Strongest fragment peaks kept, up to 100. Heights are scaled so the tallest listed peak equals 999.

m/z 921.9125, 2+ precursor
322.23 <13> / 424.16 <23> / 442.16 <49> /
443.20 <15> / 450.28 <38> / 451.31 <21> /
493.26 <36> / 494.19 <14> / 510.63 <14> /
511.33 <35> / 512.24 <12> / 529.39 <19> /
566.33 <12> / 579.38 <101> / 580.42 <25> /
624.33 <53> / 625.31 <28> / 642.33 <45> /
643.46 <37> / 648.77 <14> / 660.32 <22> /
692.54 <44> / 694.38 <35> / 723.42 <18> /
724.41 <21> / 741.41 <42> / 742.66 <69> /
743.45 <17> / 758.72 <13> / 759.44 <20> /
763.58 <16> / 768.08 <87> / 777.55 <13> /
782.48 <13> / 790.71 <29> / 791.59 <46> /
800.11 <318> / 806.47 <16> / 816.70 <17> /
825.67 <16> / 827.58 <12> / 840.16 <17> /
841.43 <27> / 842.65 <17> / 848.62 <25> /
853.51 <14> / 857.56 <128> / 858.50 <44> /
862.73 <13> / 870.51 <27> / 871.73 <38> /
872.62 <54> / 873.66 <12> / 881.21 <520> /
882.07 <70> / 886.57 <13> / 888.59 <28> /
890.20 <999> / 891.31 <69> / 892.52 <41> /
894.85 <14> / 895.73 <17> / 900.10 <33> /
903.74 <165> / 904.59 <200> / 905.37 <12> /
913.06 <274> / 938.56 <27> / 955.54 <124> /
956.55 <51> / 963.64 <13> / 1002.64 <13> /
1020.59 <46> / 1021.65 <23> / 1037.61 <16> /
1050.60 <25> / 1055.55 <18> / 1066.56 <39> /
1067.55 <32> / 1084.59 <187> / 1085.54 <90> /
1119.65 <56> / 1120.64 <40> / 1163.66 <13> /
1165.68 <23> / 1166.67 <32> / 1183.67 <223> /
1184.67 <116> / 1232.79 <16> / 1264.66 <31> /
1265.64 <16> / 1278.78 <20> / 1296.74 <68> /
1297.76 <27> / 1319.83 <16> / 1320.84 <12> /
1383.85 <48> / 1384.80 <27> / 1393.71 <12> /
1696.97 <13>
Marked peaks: 450.28 (y3); 579.38 (y4); 694.38 (y5); 841.43 (y6); 955.54 (y7); 1084.59 (y8); 1183.67 (y9); 1296.74 (y10); 1383.85 (y11); 692.54 (y11^2); 800.11 (y13^2); 857.56 (y14^2); 660.32 (b6); 759.44 (b7); 888.59 (b8); 1264.66 (b11); 938.56 (y7-NH3); 1066.56 (y8-H2O); 1165.68 (y9-H2O); 1166.67 (y9-NH3); 1278.78 (y10-H2O); 442.16 (b4-H2O); 642.33 (b6-H2O); 741.41 (b7-H2O); 870.51 (b8-H2O); 913.06 (p-H2O^2); 580.42 (y4 M+1); 956.55 (y7 M+1); 1085.54 (y8 M+1); 1184.67 (y9 M+1); 1265.64 (b11 M+1); 1297.76 (y10 M+1); 1384.80 (y11 M+1)
First choice: EDNTSIVENM(+15.99)DEFRK (prob. 99%)
Molecular formula: C75H119N21O31S | Precursor error: +0.2 ppm | Intensity explained: 40% | Backbone bonds with an ion: 11 of 14 | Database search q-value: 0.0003 | Protein: Proline--tRNA ligase 2 (proS2, Q18CD7) | Position in protein: 405-419 | Residues whose order the peaks leave open: N3-T4, F13-K15

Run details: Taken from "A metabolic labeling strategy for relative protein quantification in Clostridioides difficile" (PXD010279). Derived from Clostridioides difficile 630. Experimental condition: strain: 630Δerm; material: cells; extract: cytosolic protein fraction; medium: brain heart infusion (BHI) complex medium; time: late exponential phase; internal standard: 15N-labelled cells grown on 15N-CDCM. Protease for the digest: trypsin. The peptide ions were fragmented by CID; the mass spectrometer was LTQ Orbitrap Velos. Fragment tolerance: 0.5 m/z.